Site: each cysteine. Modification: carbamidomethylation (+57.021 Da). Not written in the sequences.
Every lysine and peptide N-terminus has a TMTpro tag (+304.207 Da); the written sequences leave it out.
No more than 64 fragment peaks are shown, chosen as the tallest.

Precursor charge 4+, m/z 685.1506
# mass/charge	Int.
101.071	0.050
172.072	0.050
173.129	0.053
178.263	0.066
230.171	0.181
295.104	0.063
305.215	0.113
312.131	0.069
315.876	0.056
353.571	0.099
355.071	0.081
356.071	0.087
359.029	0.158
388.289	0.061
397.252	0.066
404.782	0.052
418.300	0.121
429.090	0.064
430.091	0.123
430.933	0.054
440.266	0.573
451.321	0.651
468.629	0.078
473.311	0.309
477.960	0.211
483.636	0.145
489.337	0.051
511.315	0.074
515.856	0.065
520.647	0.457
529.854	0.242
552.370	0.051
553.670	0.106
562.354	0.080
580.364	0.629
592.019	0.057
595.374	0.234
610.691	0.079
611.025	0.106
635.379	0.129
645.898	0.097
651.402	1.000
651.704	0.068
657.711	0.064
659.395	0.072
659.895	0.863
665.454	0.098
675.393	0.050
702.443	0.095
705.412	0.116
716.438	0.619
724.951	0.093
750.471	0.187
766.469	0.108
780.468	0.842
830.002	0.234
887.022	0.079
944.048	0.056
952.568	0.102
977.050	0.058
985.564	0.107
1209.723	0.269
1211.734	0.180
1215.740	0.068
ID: KAHLMEIQVNGGTVAEK - near certain, 99%
Molecular formula: C102[13C]21H208N26[15N]6O34S; Theoretical neutral mass: 2736.5778 Da; Precursor error: -1.6 ppm; Matched intensity: 71%; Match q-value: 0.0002; Observed mass: 2736.573 Da
Interpreted peaks: 651.402 -> y3 | 659.895 -> b6^2 | 780.468 -> b8^2 | 451.321 -> y1 | 580.364 -> y2 | 716.438 -> b7^2 | 440.266 -> b6^3 | 520.647 -> b8^3 | 473.311 -> b3^2 | 529.854 -> b4^2 | 830.002 -> b9^2 | 595.374 -> b5^2 | 477.960 -> b7^3 | 750.471 -> y4 | 305.215 -> whole tag | 985.564 -> b13-H2O^2 | 611.025 -> b11^3 M+1 | 553.670 -> b9^3 | 353.571 -> b4^3 | 562.354 -> y2-H2O | 610.691 -> b11^3 | 887.022 -> b10^2 | 397.252 -> b5^3 | 315.876 -> b3^3 | 944.048 -> b12^2 | 404.782 -> b2^2 | 172.072 -> int NG | 101.071 -> Q immonium

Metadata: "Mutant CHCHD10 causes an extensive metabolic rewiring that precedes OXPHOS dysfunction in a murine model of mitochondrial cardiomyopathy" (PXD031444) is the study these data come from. organism=Mus musculus. Sample conditions: material: heart. Proteolytic enzyme: trypsin. Instrument = Orbitrap Fusion Lumos; fragmentation = HCD.